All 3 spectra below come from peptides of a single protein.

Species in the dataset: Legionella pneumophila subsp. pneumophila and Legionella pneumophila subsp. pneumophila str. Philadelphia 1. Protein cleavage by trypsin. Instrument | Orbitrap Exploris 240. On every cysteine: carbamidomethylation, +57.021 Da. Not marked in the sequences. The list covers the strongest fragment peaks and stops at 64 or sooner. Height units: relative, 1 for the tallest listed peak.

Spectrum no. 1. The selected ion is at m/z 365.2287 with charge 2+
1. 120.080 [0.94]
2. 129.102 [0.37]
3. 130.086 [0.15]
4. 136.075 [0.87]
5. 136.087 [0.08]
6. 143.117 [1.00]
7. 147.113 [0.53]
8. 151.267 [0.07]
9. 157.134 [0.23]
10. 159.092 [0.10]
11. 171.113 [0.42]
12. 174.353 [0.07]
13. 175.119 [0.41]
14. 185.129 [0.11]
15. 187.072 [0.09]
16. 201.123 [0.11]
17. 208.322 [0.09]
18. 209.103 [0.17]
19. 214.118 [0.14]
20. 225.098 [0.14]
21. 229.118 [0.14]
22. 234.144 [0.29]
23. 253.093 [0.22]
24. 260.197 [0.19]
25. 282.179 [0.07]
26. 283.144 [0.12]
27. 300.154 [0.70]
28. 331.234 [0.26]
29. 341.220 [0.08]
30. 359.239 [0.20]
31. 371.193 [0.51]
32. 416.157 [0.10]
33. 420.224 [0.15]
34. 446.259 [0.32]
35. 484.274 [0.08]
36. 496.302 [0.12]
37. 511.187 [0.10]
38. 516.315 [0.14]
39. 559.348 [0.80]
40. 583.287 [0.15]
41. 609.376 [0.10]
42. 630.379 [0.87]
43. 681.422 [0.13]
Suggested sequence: VAIDAIK (secure)
Annotation:
y1: 147.11
y2: 260.20
y3: 331.23
y4: 446.26
y5: 559.35
y6: 630.38
b2: 171.11
y1-H2O: 129.10
y1-NH3: 130.09
a2: 143.12
AID internal: 300.15
AIDA internal: 371.19

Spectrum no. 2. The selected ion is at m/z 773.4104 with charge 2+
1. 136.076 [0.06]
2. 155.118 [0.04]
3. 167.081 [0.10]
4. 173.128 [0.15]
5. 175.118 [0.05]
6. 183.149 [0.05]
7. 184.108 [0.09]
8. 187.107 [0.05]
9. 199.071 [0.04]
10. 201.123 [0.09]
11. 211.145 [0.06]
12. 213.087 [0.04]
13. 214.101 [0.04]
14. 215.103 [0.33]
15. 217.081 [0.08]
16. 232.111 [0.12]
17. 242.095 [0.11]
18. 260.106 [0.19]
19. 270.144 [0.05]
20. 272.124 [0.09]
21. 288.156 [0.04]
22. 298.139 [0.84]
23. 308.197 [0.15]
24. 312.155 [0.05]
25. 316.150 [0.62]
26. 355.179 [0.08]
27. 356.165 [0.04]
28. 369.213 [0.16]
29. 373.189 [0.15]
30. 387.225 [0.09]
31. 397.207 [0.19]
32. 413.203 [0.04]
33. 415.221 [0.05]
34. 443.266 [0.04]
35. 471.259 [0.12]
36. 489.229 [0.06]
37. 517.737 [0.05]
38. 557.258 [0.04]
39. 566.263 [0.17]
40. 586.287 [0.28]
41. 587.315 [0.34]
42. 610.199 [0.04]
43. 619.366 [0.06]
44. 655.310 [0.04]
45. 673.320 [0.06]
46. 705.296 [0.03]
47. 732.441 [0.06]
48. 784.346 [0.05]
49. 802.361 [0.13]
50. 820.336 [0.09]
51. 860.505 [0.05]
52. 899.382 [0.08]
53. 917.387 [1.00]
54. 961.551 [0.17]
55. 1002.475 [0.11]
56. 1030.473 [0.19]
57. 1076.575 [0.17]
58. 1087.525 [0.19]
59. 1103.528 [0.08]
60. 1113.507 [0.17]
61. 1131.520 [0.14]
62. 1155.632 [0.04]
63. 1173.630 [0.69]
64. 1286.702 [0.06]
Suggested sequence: QMLPN(deam)TQLSMLLR (secure)
Annotation:
y1: 175.12
y5: 619.37
y6: 732.44
y7: 860.51
y8: 961.55
y9: 1076.58
y10: 1173.63
y10++: 587.32
y11: 1286.70
b2: 260.11
b3: 373.19
y10-H2O: 1155.63
b2-H2O: 242.10
b3-H2O: 355.18
b3-NH3: 356.17
a2: 232.11

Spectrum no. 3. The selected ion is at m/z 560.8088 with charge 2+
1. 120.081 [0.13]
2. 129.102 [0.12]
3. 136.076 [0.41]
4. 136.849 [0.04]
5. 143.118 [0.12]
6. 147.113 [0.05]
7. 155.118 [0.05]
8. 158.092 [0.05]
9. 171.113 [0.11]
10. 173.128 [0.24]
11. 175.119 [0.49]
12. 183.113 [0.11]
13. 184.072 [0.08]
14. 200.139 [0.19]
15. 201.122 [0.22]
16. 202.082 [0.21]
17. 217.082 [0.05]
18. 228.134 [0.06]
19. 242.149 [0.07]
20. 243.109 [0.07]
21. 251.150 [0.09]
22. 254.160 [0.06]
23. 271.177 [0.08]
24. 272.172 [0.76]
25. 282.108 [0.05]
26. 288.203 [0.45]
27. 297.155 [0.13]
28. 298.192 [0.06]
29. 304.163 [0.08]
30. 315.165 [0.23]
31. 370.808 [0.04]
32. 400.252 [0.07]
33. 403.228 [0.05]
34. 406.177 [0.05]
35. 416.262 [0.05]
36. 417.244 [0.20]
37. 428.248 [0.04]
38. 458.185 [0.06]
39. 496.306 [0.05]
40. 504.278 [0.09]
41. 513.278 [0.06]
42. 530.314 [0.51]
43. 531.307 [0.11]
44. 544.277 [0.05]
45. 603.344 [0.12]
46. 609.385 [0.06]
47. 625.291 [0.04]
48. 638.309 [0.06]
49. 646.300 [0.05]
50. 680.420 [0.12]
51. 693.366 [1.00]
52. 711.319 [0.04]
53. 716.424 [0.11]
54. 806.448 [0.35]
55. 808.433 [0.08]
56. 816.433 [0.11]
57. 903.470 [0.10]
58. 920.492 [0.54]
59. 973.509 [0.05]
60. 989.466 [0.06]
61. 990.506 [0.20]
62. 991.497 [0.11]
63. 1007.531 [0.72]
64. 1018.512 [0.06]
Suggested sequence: ISNLYNQLR (secure)
Annotation:
y1: 175.12
y2: 288.20
y3: 416.26
y5: 693.37
y6: 806.45
y7: 920.49
y8: 1007.53
b2: 201.12
b3: 315.17
b4: 428.25
y1-NH3: 158.09
y2-NH3: 271.18
y4-NH3: 513.28
y7-NH3: 903.47
y8-NH3: 990.51
b2-H2O: 183.11
b3-H2O: 297.16
a2: 173.13
a4: 400.25
SN-H2O internal: 184.07
NL-CO internal: 200.14
SN internal: 202.08
NL internal: 228.13
QL internal: 242.15
NQ internal: 243.11
Imm-Y: 136.08

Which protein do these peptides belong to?
Oxaloacetate decarboxylase alpha subunit (lpg0466, Q5ZYA6, Legionella pneumophila).

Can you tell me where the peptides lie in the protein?
QMLPNTQLSMLLR (77-89), VAIDAIK (133-139), ISNLYNQLR (307-315).

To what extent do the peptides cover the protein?
5%, that is 29 of 602 residues.